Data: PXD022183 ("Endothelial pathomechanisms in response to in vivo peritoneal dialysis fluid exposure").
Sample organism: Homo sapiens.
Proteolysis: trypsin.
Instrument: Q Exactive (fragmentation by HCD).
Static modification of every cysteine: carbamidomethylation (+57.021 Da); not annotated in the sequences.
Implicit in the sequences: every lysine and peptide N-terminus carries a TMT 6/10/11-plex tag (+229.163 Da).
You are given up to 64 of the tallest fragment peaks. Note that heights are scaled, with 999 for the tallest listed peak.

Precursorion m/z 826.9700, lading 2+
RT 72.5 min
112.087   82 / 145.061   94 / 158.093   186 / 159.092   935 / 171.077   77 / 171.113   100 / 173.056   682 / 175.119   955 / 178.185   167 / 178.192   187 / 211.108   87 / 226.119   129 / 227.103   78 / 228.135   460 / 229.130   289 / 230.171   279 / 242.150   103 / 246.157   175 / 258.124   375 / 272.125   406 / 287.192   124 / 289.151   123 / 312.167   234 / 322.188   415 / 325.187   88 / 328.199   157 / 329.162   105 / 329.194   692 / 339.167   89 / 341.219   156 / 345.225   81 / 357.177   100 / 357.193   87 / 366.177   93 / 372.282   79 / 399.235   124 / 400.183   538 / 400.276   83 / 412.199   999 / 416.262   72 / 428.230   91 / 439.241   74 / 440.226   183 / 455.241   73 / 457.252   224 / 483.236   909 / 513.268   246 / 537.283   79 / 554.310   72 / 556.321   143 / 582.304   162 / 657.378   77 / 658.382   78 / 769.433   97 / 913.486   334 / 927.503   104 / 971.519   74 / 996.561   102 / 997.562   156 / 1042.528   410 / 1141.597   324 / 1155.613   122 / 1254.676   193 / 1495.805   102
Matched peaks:
- R-NH3 immonium, 112.09
- y1-NH3, 158.09
- y1, 175.12
- whole tag, 230.17
- b1, 287.19
- a2, 372.28
- b2, 400.28
- y4-H2O, 439.24
- y4-NH3, 440.23
- y4, 457.25
- b5, 657.38
- y10, 996.56
Assignment: GIAADGANALLPANR (90%)
PTMs: only the fixed ones; Molecular formula: C68[13C]4H122N21[15N]O22; Calculated mass: 1651.9209 Da; Backbone bonds with an ion: 5 of 14; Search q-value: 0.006; Order not shown by the fragments: A3-D5, G6-L11, P12-N14